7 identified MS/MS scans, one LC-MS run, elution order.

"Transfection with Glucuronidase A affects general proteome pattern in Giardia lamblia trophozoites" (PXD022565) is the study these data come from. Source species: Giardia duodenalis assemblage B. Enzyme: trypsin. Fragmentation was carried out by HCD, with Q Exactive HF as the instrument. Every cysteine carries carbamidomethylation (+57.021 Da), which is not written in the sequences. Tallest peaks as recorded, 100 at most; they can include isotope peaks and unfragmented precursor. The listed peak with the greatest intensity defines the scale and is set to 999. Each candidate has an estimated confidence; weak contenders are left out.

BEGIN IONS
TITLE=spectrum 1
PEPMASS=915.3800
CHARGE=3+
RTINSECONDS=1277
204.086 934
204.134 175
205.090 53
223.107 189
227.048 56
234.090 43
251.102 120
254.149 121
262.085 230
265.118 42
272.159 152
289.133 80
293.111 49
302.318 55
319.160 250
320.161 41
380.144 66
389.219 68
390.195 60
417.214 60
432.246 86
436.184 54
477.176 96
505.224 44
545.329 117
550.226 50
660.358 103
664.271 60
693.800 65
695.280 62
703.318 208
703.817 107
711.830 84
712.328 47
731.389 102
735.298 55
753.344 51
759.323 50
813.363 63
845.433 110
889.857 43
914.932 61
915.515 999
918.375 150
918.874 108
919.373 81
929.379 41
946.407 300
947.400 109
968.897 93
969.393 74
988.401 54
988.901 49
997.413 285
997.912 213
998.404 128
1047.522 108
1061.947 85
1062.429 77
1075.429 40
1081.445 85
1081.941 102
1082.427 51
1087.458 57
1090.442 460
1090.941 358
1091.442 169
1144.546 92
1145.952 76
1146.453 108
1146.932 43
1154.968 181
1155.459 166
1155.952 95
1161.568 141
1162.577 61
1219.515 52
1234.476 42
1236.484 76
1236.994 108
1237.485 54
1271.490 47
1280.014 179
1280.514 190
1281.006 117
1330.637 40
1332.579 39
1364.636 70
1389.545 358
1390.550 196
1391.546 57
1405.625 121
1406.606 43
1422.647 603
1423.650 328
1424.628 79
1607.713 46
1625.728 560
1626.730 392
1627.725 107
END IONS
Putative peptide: ALSYEGEGTGTCKPGCEPNANNCEK picked at isotope +1
Probability correct: 99%
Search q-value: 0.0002
Neutral mass: 2743.118 Da (M+1 peak)
Peak assignments: 254.149: b3-H2O, 272.159: b3, 380.144: SYE internal, 417.214: b4-H2O, 436.184: y3, 550.226: y4, 664.271: y5, 695.280: y12²⁺, 735.298: y6, 759.323: y13²⁺, 889.857: y15²⁺, 918.375: y16²⁺, 918.874: y16²⁺+i, 919.373: y16²⁺+2i, 929.379: y8-NH3, 946.407: y8, 968.897: y17²⁺, 969.393: y17²⁺+i, 988.401: y18-H2O²⁺, 988.901: y18-H2O²⁺+i, 997.413: y18²⁺, 997.912: y18²⁺+i, 1061.947: y19²⁺, 1075.429: y9, 1081.445: y20-H2O²⁺, 1081.941: y20-H2O²⁺+i, 1090.442: y20²⁺, 1090.941: y20²⁺+i, 1091.442: y20²⁺+2i, 1145.952: b22-NH3²⁺, 1146.453: b22-NH3²⁺+i, 1154.968: y21²⁺, 1155.459: y21²⁺+i, 1155.952: y21²⁺+2i, 1234.476: b23²⁺, 1236.484: y22²⁺, 1236.994: y22²⁺+i, 1237.485: y22²⁺+2i, 1280.014: y23²⁺, 1280.514: y23²⁺+i, 1281.006: y23²⁺+2i, 1389.545: y12, 1390.550: y12+i, 1391.546: y12+2i

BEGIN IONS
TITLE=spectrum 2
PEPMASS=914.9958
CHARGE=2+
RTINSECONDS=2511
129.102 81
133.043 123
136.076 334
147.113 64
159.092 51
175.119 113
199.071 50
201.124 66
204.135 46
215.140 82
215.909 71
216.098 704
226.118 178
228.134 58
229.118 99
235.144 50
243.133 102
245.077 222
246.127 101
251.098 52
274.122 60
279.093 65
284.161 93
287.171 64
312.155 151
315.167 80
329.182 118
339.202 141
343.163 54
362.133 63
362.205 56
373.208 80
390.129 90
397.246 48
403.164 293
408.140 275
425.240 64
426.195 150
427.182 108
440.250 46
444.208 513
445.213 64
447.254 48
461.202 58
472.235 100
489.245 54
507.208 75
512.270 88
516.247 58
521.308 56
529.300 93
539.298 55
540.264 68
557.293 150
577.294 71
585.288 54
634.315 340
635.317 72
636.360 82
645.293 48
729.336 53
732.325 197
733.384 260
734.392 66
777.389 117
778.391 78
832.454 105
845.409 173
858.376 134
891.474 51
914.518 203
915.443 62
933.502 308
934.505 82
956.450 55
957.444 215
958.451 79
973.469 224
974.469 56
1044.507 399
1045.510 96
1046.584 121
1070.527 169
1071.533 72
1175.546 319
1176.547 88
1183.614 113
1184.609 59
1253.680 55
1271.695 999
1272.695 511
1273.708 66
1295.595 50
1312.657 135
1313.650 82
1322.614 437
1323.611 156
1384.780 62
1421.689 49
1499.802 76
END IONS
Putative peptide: TNIDLPQITVVGSQSAGK picked at isotope +1
Probability correct: 99%
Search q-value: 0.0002
Protein match: Dynamin GTPase (QR46_4229, A0A132NNZ5)
Location: 31-48
Neutral mass: 1827.977 Da (M+1 peak)
Peak assignments: 129.102: y1-H2O, 147.113: y1, 199.071: b2-NH3, 204.135: y2, 216.098: b2, 312.155: b3-NH3, 329.182: b3, 339.202: LPQ internal, 343.163: NID internal, 362.205: y4, 426.195: b4-H2O, 427.182: b4-NH3, 440.250: PQIT internal, 444.208: b4, 445.213: b4+i, 529.300: a5, 540.264: b5-NH3, 557.293: b5, 577.294: y6, 634.315: y7, 635.317: y7+i, 733.384: y8, 734.392: y8+i, 832.454: y9, 933.502: y10, 934.505: y10+i, 1046.584: y11, 1253.680: y13-H2O, 1271.695: y13, 1272.695: y13+i, 1273.708: y13+2i, 1384.780: y14, 1499.802: y15

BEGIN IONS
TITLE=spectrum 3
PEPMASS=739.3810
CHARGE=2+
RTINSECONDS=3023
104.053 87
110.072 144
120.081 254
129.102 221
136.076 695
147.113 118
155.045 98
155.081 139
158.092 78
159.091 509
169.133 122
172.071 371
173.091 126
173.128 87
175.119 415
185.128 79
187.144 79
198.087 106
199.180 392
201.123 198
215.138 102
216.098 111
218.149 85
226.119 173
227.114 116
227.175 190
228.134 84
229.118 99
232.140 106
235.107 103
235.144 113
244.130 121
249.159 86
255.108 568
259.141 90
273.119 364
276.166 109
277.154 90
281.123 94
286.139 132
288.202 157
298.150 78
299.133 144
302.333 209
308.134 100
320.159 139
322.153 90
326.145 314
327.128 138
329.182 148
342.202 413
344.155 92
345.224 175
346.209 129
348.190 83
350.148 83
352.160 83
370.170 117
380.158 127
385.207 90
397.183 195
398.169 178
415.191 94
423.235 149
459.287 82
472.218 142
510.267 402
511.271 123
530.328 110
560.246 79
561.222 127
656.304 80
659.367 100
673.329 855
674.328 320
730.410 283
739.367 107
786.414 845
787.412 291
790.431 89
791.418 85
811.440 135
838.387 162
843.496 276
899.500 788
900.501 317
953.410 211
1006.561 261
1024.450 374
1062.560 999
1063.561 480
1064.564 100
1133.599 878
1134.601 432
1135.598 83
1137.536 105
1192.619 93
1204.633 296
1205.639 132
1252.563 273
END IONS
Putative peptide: GNTAAYLLYSFTR picked at isotope +1
Probability correct: 99%
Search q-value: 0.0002
Protein match: arginine--tRNA ligase (QR46_1560, A0A132NWJ0)
Location: 505-517
Neutral mass: 1476.747 Da (M+1 peak)
Peak assignments: 120.081: F immonium, 136.076: Y immonium, 155.045: b2-NH3, 155.081: TA-H2O internal, 158.092: y1-NH3, 172.071: b2, 173.091: TA internal, 175.119: y1, 198.087: NT-H2O internal, 199.180: LL-CO internal, 216.098: NT internal, 226.119: TAA-H2O internal, 227.175: LL internal, 235.107: AY internal, 244.130: TAA internal, 249.159: YL-CO internal, 255.108: b3-H2O, 259.141: y2-NH3, 273.119: b3, 276.166: y2, 277.154: YL internal, 326.145: b4-H2O, 327.128: b4-NH3, 344.155: b4, 348.190: AYL internal, 397.183: b5-H2O, 398.169: b5-NH3, 415.191: b5, 423.235: y3, 510.267: y4, 511.271: y4+i, 560.246: b6-H2O, 656.304: y5-NH3, 673.329: y5, 674.328: y5+i, 786.414: y6, 787.412: y6+i, 899.500: y7, 900.501: y7+i, 1062.560: y8, 1063.561: y8+i, 1064.564: y8+2i, 1133.599: y9, 1134.601: y9+i, 1135.598: y9+2i, 1204.633: y10, 1205.639: y10+i

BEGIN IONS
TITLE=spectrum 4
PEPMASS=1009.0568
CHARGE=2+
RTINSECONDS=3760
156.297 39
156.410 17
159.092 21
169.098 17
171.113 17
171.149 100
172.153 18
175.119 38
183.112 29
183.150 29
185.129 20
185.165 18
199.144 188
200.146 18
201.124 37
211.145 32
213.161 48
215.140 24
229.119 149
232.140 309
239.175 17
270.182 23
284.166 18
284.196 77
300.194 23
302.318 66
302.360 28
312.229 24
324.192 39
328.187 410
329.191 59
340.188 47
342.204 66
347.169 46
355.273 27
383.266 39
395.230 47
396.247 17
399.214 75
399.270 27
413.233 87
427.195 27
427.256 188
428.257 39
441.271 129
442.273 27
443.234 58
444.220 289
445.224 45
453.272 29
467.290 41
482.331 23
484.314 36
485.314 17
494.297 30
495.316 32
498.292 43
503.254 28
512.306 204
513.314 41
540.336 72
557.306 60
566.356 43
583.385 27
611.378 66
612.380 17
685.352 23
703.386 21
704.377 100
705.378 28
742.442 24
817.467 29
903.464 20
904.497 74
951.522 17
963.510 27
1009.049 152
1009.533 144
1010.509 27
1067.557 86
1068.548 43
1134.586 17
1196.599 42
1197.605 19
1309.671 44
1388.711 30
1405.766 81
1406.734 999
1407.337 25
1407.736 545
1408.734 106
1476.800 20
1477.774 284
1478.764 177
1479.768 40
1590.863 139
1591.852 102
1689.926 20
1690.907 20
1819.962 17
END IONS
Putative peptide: VVEVLAPLEYSIFLPN(+0.98)GR
Probability correct: 99%
Precursor mass error: +2.9 ppm
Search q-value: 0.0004
Protein match: Protein 21.1 (QR46_0232, A0A132P0C5)
Location: 82-99
Neutral mass: 2016.099 Da
Peak assignments: 169.098: AP internal, 171.149: a2, 172.153: a2+i, 175.119: y1, 183.112: SI-H2O internal, 183.150: PL-CO internal, 185.129: LA internal, 185.165: VL-CO internal, 199.144: b2, 200.146: b2+i, 201.124: SI internal, 211.145: PL internal, 213.161: VL internal, 229.119: VE internal, 232.140: y2, 284.196: VLA internal, 300.194: a3, 324.192: EVL-H2O internal, 328.187: b3, 329.191: b3+i, 340.188: PLE internal, 342.204: EVL internal, 347.169: y3, 427.195: y4-NH3, 427.256: b4, 428.257: b4+i, 441.271: VEVL internal, 442.273: VEVL internal+i, 444.220: y4, 445.224: y4+i, 503.254: PLEY internal, 540.336: b5, 557.306: y5, 583.385: a6, 611.378: b6, 612.380: b6+i, 704.377: y6, 705.378: y6+i, 817.467: y7, 904.497: y8, 1067.557: y9, 1196.599: y10, 1197.605: y10+i, 1309.671: y11, 1388.711: y12-H2O, 1406.734: y12, 1407.736: y12+i, 1408.734: y12+2i, 1477.774: y13, 1590.863: y14, 1689.926: y15

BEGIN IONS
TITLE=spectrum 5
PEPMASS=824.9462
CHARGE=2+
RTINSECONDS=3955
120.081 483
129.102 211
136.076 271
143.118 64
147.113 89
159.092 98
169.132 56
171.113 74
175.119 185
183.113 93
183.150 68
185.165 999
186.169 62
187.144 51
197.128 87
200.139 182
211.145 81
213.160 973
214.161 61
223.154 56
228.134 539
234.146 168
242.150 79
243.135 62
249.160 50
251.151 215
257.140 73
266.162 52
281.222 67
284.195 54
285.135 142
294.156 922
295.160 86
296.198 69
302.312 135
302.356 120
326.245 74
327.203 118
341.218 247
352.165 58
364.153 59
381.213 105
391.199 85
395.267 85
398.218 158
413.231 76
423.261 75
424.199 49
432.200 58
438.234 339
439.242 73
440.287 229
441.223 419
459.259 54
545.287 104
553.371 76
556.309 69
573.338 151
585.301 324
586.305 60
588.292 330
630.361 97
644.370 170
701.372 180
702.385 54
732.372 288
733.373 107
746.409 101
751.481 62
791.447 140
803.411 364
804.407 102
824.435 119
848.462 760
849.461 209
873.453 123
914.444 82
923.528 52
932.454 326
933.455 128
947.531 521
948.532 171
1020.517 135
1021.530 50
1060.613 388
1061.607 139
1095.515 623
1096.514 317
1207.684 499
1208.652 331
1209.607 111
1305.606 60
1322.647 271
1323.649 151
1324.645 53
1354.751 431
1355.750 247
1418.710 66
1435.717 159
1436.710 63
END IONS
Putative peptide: LVINLYEAFFGFSK picked at isotope +1
Probability correct: 99%
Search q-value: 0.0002
Protein match: Chaperone protein dnaJ (QR46_4514, A0A132NN54)
Location: 283-296
Neutral mass: 1647.878 Da (M+1 peak)
Peak assignments: 120.081: F immonium, 129.102: y1-H2O, 136.076: Y immonium, 147.113: y1, 185.165: a2, 186.169: a2+i, 213.160: b2, 214.161: b2+i, 234.146: y2, 326.245: b3, 327.203: VIN internal, 341.218: INL internal, 352.165: FFG internal, 364.153: YEA internal, 381.213: y3, 391.199: NLY internal, 423.261: b4-NH3, 438.234: y4, 439.242: y4+i, 440.287: b4, 553.371: b5, 585.301: y5, 586.305: y5+i, 732.372: y6, 733.373: y6+i, 803.411: y7, 804.407: y7+i, 914.444: y8-H2O, 932.454: y8, 933.455: y8+i, 1095.515: y9, 1096.514: y9+i, 1305.606: y11-NH3, 1322.647: y11, 1323.649: y11+i, 1324.645: y11+2i, 1418.710: y12-NH3, 1435.717: y12, 1436.710: y12+i

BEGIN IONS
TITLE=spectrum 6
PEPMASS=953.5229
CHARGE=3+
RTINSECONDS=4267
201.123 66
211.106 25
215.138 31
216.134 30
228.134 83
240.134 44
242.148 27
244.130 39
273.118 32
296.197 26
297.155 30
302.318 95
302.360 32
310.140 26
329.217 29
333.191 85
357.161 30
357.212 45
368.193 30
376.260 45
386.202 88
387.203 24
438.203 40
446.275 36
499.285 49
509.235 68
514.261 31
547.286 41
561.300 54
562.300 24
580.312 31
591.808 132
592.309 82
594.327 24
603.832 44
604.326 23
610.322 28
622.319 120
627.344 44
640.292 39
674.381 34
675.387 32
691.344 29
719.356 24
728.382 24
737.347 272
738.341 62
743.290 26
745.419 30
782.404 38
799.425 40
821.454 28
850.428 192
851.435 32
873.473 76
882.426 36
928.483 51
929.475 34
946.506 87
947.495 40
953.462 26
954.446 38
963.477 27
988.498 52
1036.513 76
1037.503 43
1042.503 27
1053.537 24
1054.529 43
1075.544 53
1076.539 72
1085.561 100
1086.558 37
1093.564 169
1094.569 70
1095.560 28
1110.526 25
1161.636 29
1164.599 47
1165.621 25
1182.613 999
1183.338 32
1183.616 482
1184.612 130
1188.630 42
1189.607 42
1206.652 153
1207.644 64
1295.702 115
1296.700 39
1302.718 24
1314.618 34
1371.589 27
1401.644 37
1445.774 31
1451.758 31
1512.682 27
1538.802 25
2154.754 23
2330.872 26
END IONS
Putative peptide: INSALQTAFFLLSGVLPPDQAIDIWK picked at isotope +1
Probability correct: 99%
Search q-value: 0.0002
Neutral mass: 2857.547 Da (M+1 peak)
Peak assignments: 201.123: LS internal, 211.106: b2-NH3, 228.134: b2, 242.148: LQ internal, 244.130: SGV internal, 273.118: NSA internal, 297.155: b3-H2O, 310.140: PPD internal, 333.191: y2, 357.212: LSGV internal, 368.193: b4-H2O, 386.202: b4, 387.203: b4+i, 446.275: y3, 499.285: b5, 509.235: PPDQA internal, 561.300: y4, 562.300: y4+i, 591.808: y10²⁺, 592.309: y10²⁺+i, 610.322: b6-NH3, 622.319: PPDQAI internal, 627.344: b6, 640.292: PDQAID internal, 674.381: y5, 675.387: y5+i, 728.382: b7, 745.419: y6, 782.404: b8-NH3, 799.425: b8, 873.473: y7, 928.483: b9-H2O, 946.506: b9, 947.495: precursor-NH3³⁺, 988.498: y8, 1075.544: b10-H2O, 1076.539: b10-NH3, 1085.561: y9, 1086.558: y9+i, 1093.564: b10, 1094.569: b10+i, 1164.599: y10-H2O, 1182.613: y10, 1183.616: y10+i, 1184.612: y10+2i, 1188.630: b11-H2O, 1189.607: b11-NH3, 1206.652: b11, 1295.702: y11, 1296.700: y11+i, 1302.718: b12-NH3, 1445.774: b14-H2O, 1451.758: y13, 1538.802: y14

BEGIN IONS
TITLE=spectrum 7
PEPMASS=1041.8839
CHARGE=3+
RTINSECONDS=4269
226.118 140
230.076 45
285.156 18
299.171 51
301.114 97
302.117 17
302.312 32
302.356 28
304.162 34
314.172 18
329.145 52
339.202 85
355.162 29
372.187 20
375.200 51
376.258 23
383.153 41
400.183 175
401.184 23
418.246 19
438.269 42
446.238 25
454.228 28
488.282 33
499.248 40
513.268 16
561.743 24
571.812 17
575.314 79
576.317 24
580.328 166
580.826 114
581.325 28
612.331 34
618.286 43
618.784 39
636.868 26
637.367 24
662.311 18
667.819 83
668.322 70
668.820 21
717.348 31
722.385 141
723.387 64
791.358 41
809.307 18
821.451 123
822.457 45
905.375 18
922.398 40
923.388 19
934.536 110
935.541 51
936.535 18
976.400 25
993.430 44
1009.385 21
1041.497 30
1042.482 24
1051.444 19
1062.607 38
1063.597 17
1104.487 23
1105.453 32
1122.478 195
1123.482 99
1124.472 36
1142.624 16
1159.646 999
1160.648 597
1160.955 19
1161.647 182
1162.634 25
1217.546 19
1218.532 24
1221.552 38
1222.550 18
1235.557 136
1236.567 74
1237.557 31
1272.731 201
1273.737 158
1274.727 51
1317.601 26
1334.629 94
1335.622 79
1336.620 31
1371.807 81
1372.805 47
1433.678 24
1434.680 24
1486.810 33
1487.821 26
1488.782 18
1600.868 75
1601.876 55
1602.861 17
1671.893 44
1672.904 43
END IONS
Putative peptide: IANFSEEM(+15.99)AELVVANDVLPQLVFSLAER picked at isotope +3
Probability correct: 85%
Alternatives: anything else (confidence 15%)
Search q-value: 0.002
Protein match: Axoneme central apparatus protein (QR46_0769, A0A132NYU0)
Location: 69-96
Neutral mass: 3122.630 Da (M+3 peak)
Peak assignments: 226.118: PQ internal, 230.076: ND internal, 285.156: VAN internal, 299.171: b3, 301.114: AND internal, 302.117: AND internal+i, 304.162: y2, 314.172: AEL internal, 329.145: NDV internal, 339.202: LPQ internal, 375.200: y3, 400.183: VAND internal, 401.184: VAND internal+i, 418.246: a4, 438.269: VLPQ internal, 446.238: b4, 488.282: y4, 571.812: y10-NH3²⁺, 575.314: y5, 576.317: y5+i, 580.328: y10²⁺, 580.826: y10²⁺+i, 581.325: y10²⁺+2i, 636.868: y11²⁺, 637.367: y11²⁺+i, 662.311: b6, 722.385: y6, 723.387: y6+i, 791.358: b7, 821.451: y7, 822.457: y7+i, 934.536: y8, 935.541: y8+i, 1142.624: y10-NH3, 1159.646: y10, 1160.648: y10+i, 1161.647: y10+2i, 1272.731: y11, 1273.737: y11+i, 1371.807: y12, 1372.805: y12+i, 1600.868: y14, 1601.876: y14+i, 1671.893: y15, 1672.904: y15+i